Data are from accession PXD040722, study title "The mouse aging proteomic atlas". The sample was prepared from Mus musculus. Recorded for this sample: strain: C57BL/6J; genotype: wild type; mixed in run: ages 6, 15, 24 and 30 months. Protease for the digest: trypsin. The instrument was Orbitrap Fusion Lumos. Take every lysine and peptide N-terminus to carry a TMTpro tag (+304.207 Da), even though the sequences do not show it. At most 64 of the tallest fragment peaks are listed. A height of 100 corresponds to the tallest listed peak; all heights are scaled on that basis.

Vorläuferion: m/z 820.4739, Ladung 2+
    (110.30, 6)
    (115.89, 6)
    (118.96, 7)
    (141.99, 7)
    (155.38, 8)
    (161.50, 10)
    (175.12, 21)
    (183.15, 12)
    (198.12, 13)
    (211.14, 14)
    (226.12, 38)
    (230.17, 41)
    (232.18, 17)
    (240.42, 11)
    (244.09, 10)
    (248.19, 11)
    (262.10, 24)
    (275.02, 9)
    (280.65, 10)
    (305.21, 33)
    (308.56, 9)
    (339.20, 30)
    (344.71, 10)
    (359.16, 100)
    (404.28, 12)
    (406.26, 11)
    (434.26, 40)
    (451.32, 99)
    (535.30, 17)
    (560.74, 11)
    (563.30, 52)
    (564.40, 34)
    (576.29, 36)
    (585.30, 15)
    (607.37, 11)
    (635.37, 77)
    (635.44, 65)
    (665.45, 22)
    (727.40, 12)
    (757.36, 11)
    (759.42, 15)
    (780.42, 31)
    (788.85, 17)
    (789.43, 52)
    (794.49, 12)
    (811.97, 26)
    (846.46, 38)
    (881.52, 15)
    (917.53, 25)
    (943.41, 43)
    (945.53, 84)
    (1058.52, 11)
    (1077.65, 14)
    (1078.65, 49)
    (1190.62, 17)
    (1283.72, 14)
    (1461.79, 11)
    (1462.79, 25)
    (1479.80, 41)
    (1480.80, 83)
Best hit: EEPVSETLK
Confidence: high
Could also be: n/a
Calculated mass: 1638.9325 Da
Mass error: +0.4 ppm
Bond coverage: 7 of 8
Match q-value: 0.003
Source protein: Type IV collagen alpha 6 chain (Col4a6, Q9ESQ1)
Residues: 1665-1673
Organism: Mus musculus
Observed mass: 1638.933 Da
Residues the ladder does not order: P3-V4
Annotation:
intact tag	305.21
a1	406.26
b1	434.26
y1	451.32
a2	535.30
b2	563.30
y2	564.40
y3	665.45
b4	759.42
y4	794.49
p-NH3++	811.97
b5	846.46
y5	881.52
b7-H2O	1058.52
y7	1077.65